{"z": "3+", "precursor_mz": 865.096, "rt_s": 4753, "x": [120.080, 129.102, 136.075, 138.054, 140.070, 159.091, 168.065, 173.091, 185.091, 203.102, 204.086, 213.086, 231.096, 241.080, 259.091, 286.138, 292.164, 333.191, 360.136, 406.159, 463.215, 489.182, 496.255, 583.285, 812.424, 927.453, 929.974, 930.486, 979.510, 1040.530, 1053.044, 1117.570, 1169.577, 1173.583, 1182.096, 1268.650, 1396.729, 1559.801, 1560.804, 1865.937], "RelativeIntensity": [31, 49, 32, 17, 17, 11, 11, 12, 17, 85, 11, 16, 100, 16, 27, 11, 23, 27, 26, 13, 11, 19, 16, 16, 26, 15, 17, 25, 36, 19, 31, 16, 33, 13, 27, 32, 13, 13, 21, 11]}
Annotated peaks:
y2 +WK: 333.191
y3 +Y: 496.255
y4 +S: 583.285
y6 +TK: 812.424
y7 +D: 927.453
y8 +I: 1040.530
y9 +E: 1169.577
y10 +V: 1268.650
y11 +K: 1396.729
y12 +Y: 1559.801
y15 2+ +EGI: 929.974
y16 2+ +V: 979.510
y17 2+ +F: 1053.044
y18 2+ +E: 1117.570
y19 2+ +E: 1182.096
b2 +TE: 231.096
b3 +E: 360.136
b4 +E: 489.182
y1-H2O: 129.102
y19-NH3 2+: 1173.583
b2-H2O: 213.086
a2: 203.102
internal EE-H2O: 241.080
internal EE: 259.091
internal VEG: 286.138
internal YK: 292.164
internal EEF: 406.159
internal EGIY: 463.215
imm. F: 120.080
imm. Y: 136.075
imm. W: 159.091
y12 iso1: 1560.804
Peptide call: TEEEFVEGIYKVEIDTKSYWK
Certainty: secure
PTMs: none
Theoretical neutral mass: 2592.2636 Da
Intensity explained: 88%
Protein: Transthyretin (TTR, P02766)
Taxon: Homo sapiens
Neutral mass: 2592.266 Da
Order not shown by the fragments: T1-E2, E7-I9, T16-K17, W20-K21

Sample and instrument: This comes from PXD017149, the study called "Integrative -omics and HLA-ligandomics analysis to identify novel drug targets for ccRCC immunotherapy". Sample from Homo sapiens. Sample conditions: material: tumor tissue; clinical group: clear cell renal cell carcinoma; extract: HLA class II peptides (Tü39 and L243 immunoprecipitation). The peptides went into the measurement without being digested by a protease. Run on LTQ Orbitrap, fragmented with HCD.